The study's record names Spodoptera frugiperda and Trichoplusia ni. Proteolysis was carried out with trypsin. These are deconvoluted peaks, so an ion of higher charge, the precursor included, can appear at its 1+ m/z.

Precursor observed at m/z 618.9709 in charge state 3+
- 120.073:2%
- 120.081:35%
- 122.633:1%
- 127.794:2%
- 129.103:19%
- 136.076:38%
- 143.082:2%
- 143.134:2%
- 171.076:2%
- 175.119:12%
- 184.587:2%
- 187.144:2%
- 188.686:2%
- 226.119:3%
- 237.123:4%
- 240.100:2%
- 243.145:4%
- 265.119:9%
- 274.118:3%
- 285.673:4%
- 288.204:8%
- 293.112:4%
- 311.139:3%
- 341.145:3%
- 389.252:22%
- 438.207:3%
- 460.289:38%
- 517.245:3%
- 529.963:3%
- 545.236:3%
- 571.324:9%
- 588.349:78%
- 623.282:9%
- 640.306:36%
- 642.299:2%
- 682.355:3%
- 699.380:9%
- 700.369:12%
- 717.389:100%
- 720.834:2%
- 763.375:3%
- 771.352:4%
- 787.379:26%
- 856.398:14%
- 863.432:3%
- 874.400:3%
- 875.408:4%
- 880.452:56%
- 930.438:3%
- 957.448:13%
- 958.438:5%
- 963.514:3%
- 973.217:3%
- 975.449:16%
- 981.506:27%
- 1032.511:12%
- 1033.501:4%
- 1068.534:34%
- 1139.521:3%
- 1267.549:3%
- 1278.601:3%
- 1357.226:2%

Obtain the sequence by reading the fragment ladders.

The precursor has m/z 618.9709 and charge 3+, which gives a neutral mass of 1853.891 Da.

y ions: C-terminus first, starting mass water plus a proton (19.018):
y1 175.119: +156.101 = R
y2 288.204: +113.085 = L/I
y3 389.252: +101.048 = T
y4 460.289: +71.037 = A
y5 588.349: +128.060 = Q
y6 717.389: +129.040 = E
y7 880.452: +163.063 = Y
y8 981.506: +101.054 = T
y9 1068.534: +87.028 = S
What remains between the final y ion and the whole peptide (MH+)? 786.36 = a gap of unknown composition

With a proton (1.007) as the starting point, the b ladder from the N-terminus reads:
b2 243.145: +242.138 = a gap that could be E + L/I, or K + N
b(n) 640.306: +397.161 = a gap of unknown composition
b(n) 787.379: +147.073 = F
b(n) 874.400: +87.021 = S
b(n) 975.449: +101.049 = T
b(n) 1267.549: +292.100 = a gap that could be E + Y

Reading, N- to C-terminus: [242.138 Da][397.161 Da]FSTYEQATLR (unresolved stretches are given as masses). Mass does not tell L from I, so L stands for either.

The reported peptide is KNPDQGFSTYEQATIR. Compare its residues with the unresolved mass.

242.138: KN, 242.138 by calculation
397.161: PDQG, 397.160 by calculation
Its calculated mass is 1853.891 Da, and the precursor gives 1853.891.

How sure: 99%
Peaks accounted for: y1 (175.119) | y2 (288.204) | y3 (389.252) | y4 (460.289) | y5 (588.349) | y6 (717.389) | y7 (880.452) | y8 (981.506) | y9 (1068.534) | b2 (243.145) | b6 (640.306) | b7 (787.379) | b8 (874.400) | b9 (975.449) | b11 (1267.549) | y5-NH3 (571.324) | y5-H2O(2+) (285.673) | y6-H2O (699.380) | y6-NH3 (700.369) | y7-NH3 (863.432) | b2-NH3 (226.119) | b6-NH3 (623.282) | b8-H2O (856.398) | b9-H2O (957.448) | b9-NH3 (958.438) | TY-CO internal (237.123) | TY internal (265.119) | YE internal (293.112) | PDQ internal (341.145) | PDQGF internal (545.236) | immonium F (120.081) | immonium Y (136.076)